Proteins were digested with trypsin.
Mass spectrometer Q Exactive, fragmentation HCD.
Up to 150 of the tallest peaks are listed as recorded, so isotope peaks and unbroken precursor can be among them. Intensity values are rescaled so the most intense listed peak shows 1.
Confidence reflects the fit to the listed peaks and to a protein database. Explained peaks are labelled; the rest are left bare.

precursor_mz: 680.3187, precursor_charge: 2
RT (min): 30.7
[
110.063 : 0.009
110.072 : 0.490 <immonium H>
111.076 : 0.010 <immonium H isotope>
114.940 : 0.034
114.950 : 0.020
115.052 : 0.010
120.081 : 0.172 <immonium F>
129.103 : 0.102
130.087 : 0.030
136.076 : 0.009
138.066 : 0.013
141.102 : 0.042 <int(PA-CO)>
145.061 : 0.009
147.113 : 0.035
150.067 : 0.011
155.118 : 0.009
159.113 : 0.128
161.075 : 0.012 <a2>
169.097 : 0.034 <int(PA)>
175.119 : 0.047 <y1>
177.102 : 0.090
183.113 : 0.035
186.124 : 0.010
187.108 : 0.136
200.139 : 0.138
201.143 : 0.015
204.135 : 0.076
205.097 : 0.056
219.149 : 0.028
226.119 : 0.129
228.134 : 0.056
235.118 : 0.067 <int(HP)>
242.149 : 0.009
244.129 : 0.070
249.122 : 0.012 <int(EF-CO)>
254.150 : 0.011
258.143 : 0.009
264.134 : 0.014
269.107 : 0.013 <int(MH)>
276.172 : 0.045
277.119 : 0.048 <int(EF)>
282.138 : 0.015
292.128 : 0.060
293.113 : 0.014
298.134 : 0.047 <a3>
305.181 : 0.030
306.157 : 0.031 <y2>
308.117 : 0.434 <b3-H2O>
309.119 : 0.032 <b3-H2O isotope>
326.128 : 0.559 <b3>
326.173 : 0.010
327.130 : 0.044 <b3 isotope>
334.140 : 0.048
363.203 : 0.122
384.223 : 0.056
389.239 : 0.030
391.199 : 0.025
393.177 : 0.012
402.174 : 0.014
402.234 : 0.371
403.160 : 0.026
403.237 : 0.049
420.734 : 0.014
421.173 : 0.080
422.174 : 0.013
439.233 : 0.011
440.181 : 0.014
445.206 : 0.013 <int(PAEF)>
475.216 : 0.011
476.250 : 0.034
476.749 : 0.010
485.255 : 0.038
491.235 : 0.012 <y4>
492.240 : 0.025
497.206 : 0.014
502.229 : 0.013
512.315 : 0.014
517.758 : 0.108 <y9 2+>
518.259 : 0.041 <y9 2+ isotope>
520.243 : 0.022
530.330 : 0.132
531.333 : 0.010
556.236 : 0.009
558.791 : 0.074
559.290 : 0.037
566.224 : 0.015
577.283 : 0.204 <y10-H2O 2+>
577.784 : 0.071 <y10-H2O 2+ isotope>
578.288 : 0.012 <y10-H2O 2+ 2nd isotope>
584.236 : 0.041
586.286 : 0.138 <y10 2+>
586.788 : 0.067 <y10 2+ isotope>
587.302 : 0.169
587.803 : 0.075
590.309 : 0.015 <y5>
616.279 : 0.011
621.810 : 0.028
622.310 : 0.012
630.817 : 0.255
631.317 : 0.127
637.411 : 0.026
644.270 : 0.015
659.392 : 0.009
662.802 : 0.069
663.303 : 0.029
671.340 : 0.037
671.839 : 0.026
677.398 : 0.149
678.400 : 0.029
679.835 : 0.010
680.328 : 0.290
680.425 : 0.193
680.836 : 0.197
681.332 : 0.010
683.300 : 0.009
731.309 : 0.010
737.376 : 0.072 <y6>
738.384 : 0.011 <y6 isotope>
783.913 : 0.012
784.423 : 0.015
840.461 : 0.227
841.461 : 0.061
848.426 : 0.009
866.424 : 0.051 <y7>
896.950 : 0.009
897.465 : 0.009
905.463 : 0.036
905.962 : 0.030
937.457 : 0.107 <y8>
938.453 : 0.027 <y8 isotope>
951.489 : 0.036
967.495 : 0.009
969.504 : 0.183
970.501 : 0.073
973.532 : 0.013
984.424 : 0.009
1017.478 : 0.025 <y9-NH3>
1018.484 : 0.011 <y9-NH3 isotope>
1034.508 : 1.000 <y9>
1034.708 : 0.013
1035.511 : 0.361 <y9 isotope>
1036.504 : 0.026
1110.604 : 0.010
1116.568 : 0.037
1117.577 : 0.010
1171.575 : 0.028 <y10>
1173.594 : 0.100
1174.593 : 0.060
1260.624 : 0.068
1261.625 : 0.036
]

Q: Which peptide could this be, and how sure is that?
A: GMHPAEFVNAMR (very strong)
Another precursor seems to contribute: VSGFEYFKPTGK [z=2] - y1 147.113, b2 187.108, y2 204.135, b3 244.129, y3 305.181, b4 391.199, y4 402.234, b5 520.243, y5 530.330, y6 677.398, b6 683.300, y7 840.461, y8 969.504, y9 1116.568, y10 1173.594, y11 1260.624